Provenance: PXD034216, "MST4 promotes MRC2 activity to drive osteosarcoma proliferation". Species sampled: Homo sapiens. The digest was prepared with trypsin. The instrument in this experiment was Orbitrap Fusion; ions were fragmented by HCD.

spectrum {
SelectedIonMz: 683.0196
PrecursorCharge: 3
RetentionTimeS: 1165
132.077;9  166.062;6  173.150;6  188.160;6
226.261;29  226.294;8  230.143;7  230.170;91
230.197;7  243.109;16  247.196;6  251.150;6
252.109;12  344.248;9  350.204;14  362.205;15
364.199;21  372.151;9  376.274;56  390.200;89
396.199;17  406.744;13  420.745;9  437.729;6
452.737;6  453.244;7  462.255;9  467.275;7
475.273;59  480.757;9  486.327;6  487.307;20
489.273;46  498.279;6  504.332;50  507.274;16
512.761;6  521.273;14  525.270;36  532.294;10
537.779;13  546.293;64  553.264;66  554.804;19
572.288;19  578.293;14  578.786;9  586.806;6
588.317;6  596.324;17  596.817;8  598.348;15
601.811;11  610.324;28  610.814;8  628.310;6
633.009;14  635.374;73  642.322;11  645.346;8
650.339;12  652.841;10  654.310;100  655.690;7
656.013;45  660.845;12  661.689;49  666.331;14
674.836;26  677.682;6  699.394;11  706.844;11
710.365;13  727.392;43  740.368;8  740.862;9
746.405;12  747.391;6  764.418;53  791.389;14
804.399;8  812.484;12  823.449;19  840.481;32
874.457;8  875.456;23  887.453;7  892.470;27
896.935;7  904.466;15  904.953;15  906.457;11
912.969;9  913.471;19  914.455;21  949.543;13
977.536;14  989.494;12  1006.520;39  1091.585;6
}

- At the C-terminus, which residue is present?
  K (lysine).

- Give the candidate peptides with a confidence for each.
  (tmt)-RM(ox)EELHNQEMQK(tmt) (99%)

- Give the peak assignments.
  230.170 (whole tag), 372.151 (internal NQE), 376.274 (y1), 396.199 (b4++), 437.729 (y5-H2O++), 452.737 (b5++), 486.327 (y2-H2O), 487.307 (y2-NH3), 504.332 (y2), 512.761 (b6-NH3++), 521.273 (b6++), 572.288 (y7++), 578.293 (b7++), 598.348 (b3-CH4SO), 635.374 (y3), 642.322 (b8++), 661.689 (precursor-CH4SO+++), 706.844 (b9++), 727.392 (b4-CH4SO), 746.405 (y4-H2O), 747.391 (y4-NH3), 764.418 (y4), 791.389 (b4), 840.481 (b5-CH4SO), 874.457 (y5-H2O), 875.456 (y5-NH3), 887.453 (b5-NH3), 892.470 (y5), 904.466 (b5), 977.536 (b6-CH4SO), 989.494 (y6-NH3), 1006.520 (y6), 1091.585 (b7-CH4SO)

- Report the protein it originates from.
  Splicing factor, proline- and glutamine-rich (SFPQ, P23246), residues 548 to 559.

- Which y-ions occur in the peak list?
  y1, y2, y3, y4, y5, y6 and y7.

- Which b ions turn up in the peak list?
  b4, b5, b6, b7, b8 and b9.

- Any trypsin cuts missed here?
  1 altogether: after R1.